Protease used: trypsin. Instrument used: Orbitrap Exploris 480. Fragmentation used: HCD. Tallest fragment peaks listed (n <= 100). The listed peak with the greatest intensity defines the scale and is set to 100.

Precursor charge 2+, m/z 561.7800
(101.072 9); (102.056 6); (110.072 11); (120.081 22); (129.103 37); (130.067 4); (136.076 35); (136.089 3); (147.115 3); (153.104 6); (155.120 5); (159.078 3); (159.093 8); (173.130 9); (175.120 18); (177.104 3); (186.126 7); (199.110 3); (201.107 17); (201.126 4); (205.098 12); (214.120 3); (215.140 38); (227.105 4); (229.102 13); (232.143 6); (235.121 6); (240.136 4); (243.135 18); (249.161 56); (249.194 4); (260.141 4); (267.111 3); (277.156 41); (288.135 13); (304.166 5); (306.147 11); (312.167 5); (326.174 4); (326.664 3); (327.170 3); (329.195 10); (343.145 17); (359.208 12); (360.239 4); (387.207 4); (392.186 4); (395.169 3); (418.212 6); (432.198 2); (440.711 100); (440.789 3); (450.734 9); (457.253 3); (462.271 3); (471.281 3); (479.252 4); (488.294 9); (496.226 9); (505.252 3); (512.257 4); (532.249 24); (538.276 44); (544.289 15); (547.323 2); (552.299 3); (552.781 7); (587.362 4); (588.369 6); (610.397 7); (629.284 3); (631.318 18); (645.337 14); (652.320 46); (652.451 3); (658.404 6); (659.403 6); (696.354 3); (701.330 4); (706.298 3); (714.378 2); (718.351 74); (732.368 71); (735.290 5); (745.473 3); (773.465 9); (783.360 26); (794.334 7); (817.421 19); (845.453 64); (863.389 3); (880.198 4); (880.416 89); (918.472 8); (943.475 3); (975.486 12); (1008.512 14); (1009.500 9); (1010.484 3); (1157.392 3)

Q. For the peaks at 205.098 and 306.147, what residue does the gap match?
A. A residue mass of 101.048, that of threonine (T), matches the observed gap of 101.049.

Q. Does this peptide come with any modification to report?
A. None to report.

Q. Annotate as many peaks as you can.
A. 175.120 y1 +R | 232.143 y2 +G | 418.212 y4 +GE | 532.249 y5 +N | 631.318 y6 +V | 718.351 y7 +S | 817.421 y8 +V | 918.472 y9 +T | 975.486 y10 +G | 205.098 b2 +FG | 306.147 b3 +T | 701.330 y7-NH3 | 450.734 y9-H2O 2+ | 479.252 y10-H2O 2+ | 288.135 b3-H2O | 387.207 b4-H2O | 177.104 a2 | 552.781 precursor-H2O 2+ | 102.056 immonium E | 120.081 immonium F

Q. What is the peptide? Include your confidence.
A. FGTVSVNGEGR [good, 90%]
Further peaks fit a co-eluting peptide: IYISTSQPGR, charge 2, m/z 561.31; its peaks: 277.156 b2 | 329.195 y3 | 457.253 y4 | 544.289 y5 | 645.337 y6 | 732.368 y7 | 845.453 y8 | 1008.512 y9